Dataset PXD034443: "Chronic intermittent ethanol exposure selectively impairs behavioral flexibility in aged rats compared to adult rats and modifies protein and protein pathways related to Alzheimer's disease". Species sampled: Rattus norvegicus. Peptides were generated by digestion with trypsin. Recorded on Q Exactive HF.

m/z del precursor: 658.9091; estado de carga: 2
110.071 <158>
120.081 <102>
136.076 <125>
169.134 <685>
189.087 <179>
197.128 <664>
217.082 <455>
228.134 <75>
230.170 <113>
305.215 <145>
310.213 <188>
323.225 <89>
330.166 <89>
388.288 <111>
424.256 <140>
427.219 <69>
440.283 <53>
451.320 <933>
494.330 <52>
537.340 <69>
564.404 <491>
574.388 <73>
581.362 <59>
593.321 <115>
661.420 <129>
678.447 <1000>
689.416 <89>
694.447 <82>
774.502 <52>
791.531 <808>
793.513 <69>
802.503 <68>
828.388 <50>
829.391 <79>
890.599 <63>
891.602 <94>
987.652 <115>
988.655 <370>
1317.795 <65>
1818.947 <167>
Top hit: SEIPVINLK[TMTpro] (very strong, 99%)
Modified residues: a TMTpro tag on K9
Calculated mass: 1315.8036 Da
Precursor mass error: +0.0 ppm
Explained intensity: 75%
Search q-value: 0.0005
Protein match: Reticulon-3 (Rtn3, Q6RJR6)
Residues: 337-345
Residues whose order the peaks leave open: S1-E2
Fragment annotation: 451.320 y1, 564.404 y2, 678.447 y3, 791.531 y4, 890.599 y5, 987.652 y6, 494.330 y6++, 217.082 b2, 330.166 b3, 427.219 b4, 661.420 y3-NH3, 774.502 y4-NH3, 189.087 a2, 169.134 int(PV-CO), 197.128 int(PV), 228.134 int(IN), 310.213 int(IPV), 424.256 int(PVIN), 537.340 int(PVINL), 305.215 intact tag